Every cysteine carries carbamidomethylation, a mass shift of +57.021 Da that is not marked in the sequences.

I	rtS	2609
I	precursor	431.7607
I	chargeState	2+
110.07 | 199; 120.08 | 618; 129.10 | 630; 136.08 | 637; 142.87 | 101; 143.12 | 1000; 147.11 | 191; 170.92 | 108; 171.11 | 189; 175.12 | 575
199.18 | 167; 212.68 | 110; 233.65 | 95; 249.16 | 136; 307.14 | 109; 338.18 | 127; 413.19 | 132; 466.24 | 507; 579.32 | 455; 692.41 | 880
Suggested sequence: GILLQYR 99%
Mods: none; Matched intensity: 63%; Source protein: Rho guanine nucleotide exchange factor 10-like protein (ARHGEF10L, Q9HCE6); Location: 1170-1176; Species: Homo sapiens
Annotation: 136.08 [imm. Y]; 143.12 [a2]; 171.11 [b2]; 175.12 [y1]; 338.18 [y2]; 466.24 [y3]; 579.32 [y4]; 692.41 [y5]

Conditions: Source species: Homo sapiens. Conditions of this sample: run type: fraction series; material: kidney cortex biopsy, pooled; fraction: gel slice 05. Proteins were cut into peptides with trypsin. Instrument of acquisition: Q Exactive HF.